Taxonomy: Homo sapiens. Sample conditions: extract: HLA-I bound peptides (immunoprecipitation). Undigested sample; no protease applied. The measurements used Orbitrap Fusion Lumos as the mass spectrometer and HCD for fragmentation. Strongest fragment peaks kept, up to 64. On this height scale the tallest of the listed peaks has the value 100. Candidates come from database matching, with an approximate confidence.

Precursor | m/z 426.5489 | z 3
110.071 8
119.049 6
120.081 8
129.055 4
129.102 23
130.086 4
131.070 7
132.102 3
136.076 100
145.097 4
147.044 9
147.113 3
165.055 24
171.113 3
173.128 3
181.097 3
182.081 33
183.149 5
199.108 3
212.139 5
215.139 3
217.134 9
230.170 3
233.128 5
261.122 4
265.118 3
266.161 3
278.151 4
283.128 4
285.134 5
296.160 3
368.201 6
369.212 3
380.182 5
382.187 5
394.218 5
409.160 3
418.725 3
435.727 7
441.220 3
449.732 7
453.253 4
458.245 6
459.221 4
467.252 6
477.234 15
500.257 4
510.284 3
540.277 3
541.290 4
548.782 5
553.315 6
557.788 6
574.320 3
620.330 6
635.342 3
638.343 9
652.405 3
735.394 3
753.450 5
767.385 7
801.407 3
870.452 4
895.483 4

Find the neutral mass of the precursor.
1276.625 Da, calculated as (m/z − 1.00728) × 3.

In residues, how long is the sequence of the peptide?
Number of residues: 10.

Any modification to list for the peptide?
No, nothing to report.

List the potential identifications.
YPFHKQPPTY
Chance of being right: 99%

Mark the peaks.
110.071 immonium H | 120.081 immonium F | 136.076 immonium Y | 171.113 int(PT-CO) | 181.097 int(PT-H2O) | 182.081 y1 | 199.108 int(PT) | 233.128 a2 | 261.122 b2 | 265.118 y2-H2O | 266.161 int(HK) | 278.151 int(PPT-H2O) | 283.128 y2 | 285.134 int(FH) | 296.160 int(PPT) | 380.182 y3 | 382.187 int(PFH) | 394.218 int(HKQ) | 435.727 y7++ | 441.220 b7-NH3++ | 449.732 b7++ | 459.221 y4-H2O | 477.234 y4 | 500.257 y8-H2O++ | 510.284 int(PFHK) | 541.290 int(FHKQ) | 548.782 b9++ | 557.788 y9++ | 638.343 int(PFHKQ) | 735.394 int(PFHKQP) | 801.407 b6 | 870.452 y7

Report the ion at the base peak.
You are looking at immonium Y at m/z 136.076, which corresponds to the immonium ion of tyrosine.

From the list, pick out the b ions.
b2, b6, b7 and b9.

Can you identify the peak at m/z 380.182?
That's y3 at m/z 380.182, in other words the last 3 residues (PTY), charge 1+.

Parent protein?
Lipase maturation factor 2 (LMF2, Q9BU23), residues 547 to 556.